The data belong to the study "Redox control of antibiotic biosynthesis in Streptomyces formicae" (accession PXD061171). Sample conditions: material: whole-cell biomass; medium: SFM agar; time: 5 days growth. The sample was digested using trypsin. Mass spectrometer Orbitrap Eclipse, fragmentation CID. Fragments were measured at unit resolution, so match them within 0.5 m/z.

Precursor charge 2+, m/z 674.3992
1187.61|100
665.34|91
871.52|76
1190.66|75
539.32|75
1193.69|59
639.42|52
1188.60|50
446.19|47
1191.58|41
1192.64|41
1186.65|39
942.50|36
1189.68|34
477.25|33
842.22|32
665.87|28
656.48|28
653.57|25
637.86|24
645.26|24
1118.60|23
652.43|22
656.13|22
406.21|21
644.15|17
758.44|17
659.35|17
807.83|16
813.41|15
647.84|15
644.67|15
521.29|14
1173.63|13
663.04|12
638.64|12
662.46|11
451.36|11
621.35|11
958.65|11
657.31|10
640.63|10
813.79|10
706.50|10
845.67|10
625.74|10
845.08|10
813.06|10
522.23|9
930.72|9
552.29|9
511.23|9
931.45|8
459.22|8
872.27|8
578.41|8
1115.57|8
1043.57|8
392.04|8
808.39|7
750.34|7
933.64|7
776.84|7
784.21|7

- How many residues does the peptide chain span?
  Peptide length = 11 residues.

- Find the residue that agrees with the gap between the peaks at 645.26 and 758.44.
  The distance between the peaks is 113.18, which fits the residue mass of leucine or isoleucine (L/I), 113.08.

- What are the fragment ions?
  - 942.50: y(10)
- 406.21: b(1)
- 645.26: b(4)
- 758.44: b(5)
- 958.65: b(7)
- 1173.63: b(10)
- 459.22: b(2)-H2O or y(5)-H2O
- 477.25: y(5) or b(2)
- 871.52: y(9) or b(6)
- 665.34: precursor-H2O^2

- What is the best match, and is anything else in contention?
    (tmtpro)-TAPALLSSGAR (99%)

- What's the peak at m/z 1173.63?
  Peak m/z 1173.63 -> b(10): the first 10 residues (TAPALLSSGA), charge 1+.